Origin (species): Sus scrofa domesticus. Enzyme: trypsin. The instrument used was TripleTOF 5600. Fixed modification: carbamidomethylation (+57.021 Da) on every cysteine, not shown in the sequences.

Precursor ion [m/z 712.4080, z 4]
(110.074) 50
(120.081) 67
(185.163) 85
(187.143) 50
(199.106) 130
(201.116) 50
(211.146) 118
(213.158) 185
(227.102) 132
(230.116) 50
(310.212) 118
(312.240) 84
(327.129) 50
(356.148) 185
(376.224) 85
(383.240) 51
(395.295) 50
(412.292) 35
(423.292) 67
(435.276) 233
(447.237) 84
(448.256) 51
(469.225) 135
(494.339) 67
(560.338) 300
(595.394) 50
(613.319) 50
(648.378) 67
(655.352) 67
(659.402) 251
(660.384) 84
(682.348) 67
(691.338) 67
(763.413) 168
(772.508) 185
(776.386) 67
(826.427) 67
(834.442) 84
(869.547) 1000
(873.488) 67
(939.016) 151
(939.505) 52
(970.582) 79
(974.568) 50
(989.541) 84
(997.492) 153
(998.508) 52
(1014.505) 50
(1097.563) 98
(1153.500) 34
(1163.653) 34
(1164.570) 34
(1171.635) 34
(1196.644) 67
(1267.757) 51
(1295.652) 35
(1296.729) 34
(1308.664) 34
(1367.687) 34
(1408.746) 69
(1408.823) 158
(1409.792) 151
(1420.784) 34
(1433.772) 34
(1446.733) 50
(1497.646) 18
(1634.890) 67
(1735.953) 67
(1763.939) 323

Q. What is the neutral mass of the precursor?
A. Mass (neutral) 2845.603 Da, computed as (m/z − 1.00728) × 4.

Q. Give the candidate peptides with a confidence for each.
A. VLVAQHDAYKGLLPEELTPLVLATQK
Chance of being right: 99%
Other possibilities: -

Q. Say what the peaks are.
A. {"y(3)": 376.22, "y(5)": 560.34, "y(6)": 659.40, "y(7)": 772.51, "y(8)": 869.55, "y(8)²⁺": 435.28, "y(9)": 970.58, "b(2)": 213.16, "b(6)": 648.38, "b(7)": 763.41, "b(8)": 834.44, "b(9)": 997.49, "b(13)": 1408.82, "b(15)": 1634.89, "b(16)": 1763.94, "b(17)²⁺": 939.02, "b(18)²⁺": 989.54, "y(13)-H2O": 1420.78, "a(2)": 185.16, "int TP": 199.11, "int PE": 227.10, "int PLV": 310.21, "int PEE": 356.15, "int KGLL": 412.29, "int LPEE": 469.23, "immonium H": 110.07}

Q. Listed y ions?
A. y3, y5, y6, y7, y8 and y9.

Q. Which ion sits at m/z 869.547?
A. You are looking at y(8) at m/z 869.547, which corresponds to the last 8 residues (PLVLATQK), charge 1+.